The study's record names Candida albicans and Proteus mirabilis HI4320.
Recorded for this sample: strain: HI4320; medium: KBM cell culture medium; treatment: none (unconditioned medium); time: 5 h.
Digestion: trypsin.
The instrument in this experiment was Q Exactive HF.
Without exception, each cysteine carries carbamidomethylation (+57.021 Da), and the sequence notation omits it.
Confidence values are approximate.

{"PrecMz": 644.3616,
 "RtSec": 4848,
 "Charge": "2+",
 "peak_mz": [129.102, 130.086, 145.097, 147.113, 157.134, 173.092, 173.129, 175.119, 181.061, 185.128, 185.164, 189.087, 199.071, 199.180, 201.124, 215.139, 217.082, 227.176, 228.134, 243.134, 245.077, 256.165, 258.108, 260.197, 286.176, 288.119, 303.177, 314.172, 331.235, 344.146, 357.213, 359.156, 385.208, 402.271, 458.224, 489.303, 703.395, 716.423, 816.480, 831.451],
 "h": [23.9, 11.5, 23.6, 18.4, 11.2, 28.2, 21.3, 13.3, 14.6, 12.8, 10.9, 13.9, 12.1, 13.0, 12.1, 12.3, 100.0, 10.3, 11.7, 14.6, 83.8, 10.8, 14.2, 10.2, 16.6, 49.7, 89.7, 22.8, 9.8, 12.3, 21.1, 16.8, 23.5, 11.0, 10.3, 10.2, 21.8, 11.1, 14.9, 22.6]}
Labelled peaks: b2 at 217.082, b3 at 288.119, y1-H2O at 129.102, y6 at 703.395, y3-NH3 at 357.213, y1 at 147.113, b4 at 359.156, y7 at 816.480, internal DAA at 258.108, a2 at 189.087, b2-H2O at 199.071, y1-NH3 at 130.086, internal AAL at 256.165, internal SLEQ at 458.224
Peptide candidates:
1. TDAALISLEQVK: high
PTMs: none | Calculated mass: 1286.7082 Da | Precursor error: +0.4 ppm | Matched intensity: 39% | Source protein: Ancillary SecYEG translocon subunit (PMI1843, B4EZT1) | Protein positions: 141-152 | Precursor neutral mass: 1286.709 Da | Stretches of unproven order: T1-D2, S7-V11
Another precursor seems to contribute: DEVIDNLGTIAK/2 at m/z 644.34, with b2 at 245.077, y3 at 331.235, b3 at 344.146, y5 at 489.303, y8 at 831.451